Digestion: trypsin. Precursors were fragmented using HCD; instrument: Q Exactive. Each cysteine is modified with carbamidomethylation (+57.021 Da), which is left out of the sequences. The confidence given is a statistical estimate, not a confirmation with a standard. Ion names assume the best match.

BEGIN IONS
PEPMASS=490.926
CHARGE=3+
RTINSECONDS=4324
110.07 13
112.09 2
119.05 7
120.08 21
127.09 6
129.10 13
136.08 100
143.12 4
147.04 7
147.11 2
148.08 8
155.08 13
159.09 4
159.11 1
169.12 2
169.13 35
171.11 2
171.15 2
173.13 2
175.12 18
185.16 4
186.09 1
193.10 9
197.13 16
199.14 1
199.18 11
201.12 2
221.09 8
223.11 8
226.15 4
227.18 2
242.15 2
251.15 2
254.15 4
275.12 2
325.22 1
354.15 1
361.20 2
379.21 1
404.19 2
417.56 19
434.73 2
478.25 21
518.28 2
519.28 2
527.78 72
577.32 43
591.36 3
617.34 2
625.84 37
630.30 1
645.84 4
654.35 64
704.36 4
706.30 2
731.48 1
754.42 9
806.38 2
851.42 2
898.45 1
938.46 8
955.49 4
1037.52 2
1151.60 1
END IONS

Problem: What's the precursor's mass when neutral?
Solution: First m/z − 1.00728, then × 3: 1469.756 Da.

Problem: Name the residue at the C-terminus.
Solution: Arginine (R)

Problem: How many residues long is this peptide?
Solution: 12 residues in total.

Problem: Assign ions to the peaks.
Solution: imm. R-NH3 at 112.09 | imm. F at 120.08 | int. GP-CO at 127.09 | imm. Y at 136.08 | int. GP at 155.08 | imm. W at 159.09 | int. PV-CO at 169.13 | int. VV-CO at 171.15 | y1 at 175.12 | a2 at 193.10 | int. PV at 197.13 | int. VV at 199.14 | b2 at 221.09 | int. GPV at 254.15 | y5²⁺ at 361.20 | y10³⁺ at 417.56 | y6²⁺ at 434.73 | y7²⁺ at 478.25 | y4-NH3 at 518.28 | y8²⁺ at 527.78 | y9²⁺ at 577.32 | y10-NH3²⁺ at 617.34 | y10²⁺ at 625.84 | y11-NH3²⁺ at 645.84 | y11²⁺ at 654.35 | y5-NH3 at 704.36 | y6-NH3 at 851.42 | y7-NH3 at 938.46 | y7 at 955.49 | y8-NH3 at 1037.52

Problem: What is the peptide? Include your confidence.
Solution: YGPVVSFWFGRR, probability 99%